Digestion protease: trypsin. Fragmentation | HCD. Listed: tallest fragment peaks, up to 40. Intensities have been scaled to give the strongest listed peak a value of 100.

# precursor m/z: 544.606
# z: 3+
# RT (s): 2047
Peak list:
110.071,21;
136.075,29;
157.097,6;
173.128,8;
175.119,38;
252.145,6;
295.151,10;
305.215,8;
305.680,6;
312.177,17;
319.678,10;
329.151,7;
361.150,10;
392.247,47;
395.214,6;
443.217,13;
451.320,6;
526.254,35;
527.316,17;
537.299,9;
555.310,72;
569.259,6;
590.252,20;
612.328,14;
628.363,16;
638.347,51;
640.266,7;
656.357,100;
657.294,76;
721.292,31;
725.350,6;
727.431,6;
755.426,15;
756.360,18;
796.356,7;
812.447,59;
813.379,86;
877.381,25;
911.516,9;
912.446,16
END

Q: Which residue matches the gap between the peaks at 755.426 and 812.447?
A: The gap is 57.021, which matches glycine (G), residue mass 57.021.

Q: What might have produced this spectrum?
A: [TMTpro]-SYTVGVMM[Oxidation]MHR
Confidence: fairly high

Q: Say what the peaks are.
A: {"110.071": "immonium H", "136.075": "immonium Y", "157.097": "int. VG", "175.119": "y1", "295.151": "y2-NH3", "305.215": "whole tag", "312.177": "y2", "329.151": "y5-CH4SO++", "361.150": "y5++", "392.247": "b1", "443.217": "y3", "526.254": "y4-CH4SO", "527.316": "a2", "537.299": "b2-H2O", "555.310": "b2", "590.252": "y4", "628.363": "a3", "638.347": "b3-H2O", "656.357": "b3", "657.294": "y5-CH4SO", "721.292": "y5", "727.431": "a4", "755.426": "b4", "756.360": "y6-CH4SO", "812.447": "b5", "877.381": "y7", "911.516": "b6"}

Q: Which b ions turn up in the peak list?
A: b1, b2, b3, b4, b5 and b6.

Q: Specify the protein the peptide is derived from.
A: Serpin H1 (SERPINH1, P50454), residues 229 to 239.